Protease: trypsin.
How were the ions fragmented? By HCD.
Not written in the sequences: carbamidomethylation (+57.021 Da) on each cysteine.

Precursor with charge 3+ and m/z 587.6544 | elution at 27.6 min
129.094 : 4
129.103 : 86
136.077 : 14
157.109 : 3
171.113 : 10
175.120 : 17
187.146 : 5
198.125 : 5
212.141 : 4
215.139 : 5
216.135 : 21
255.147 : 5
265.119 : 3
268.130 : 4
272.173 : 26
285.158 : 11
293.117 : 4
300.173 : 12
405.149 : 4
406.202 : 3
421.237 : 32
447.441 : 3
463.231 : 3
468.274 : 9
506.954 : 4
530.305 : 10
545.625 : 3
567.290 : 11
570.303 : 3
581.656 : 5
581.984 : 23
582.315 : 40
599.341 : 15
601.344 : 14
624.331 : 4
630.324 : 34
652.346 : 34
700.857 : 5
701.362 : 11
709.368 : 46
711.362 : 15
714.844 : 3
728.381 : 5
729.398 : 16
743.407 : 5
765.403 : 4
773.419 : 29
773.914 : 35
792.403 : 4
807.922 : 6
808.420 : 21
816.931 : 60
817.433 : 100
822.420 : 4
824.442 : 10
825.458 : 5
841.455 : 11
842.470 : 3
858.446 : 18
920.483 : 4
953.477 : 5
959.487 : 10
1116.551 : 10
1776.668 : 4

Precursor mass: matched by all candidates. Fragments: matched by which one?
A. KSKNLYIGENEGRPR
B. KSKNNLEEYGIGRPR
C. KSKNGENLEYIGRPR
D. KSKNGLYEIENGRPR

Option D: KSKNGLYEIENGRPR.

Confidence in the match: 99%
Annotation: y1 +R (175.120) | y2 +P (272.173) | y5 +NGR (599.341) | y5^2 (300.173) | y6 +E (728.381) | y7 +I (841.455) | y7^2 (421.237) | y9^2 +YE (567.290) | y11^2 +GL (652.346) | y12^2 +N (709.368) | y13^2 +K (773.419) | y14^2 +S (816.931) | b2 +KS (216.135) | b8 (920.483) | y1-H2O (157.109) | y2-NH3 (255.147) | y4-NH3 (468.274) | y5-NH3 (582.315) | y6-NH3 (711.362) | y7-NH3 (824.442) | y8-NH3 (953.477) | y9-NH3 (1116.551) | y12-NH3^2 (700.857) | y14-H2O^2 (807.922) | y14-NH3^2 (808.420) | b2-H2O (198.125) | b11-NH3^2 (630.324) | parent-H2O^3 (581.656) | parent-NH3^3 (581.984) | int GL (171.113) | int YE-CO (265.119) | int NGL (285.158) | int YE (293.117) | int LYE (406.202) | imm(Y) (136.077) | y13^2+i (773.914) | y14^2+i (817.433)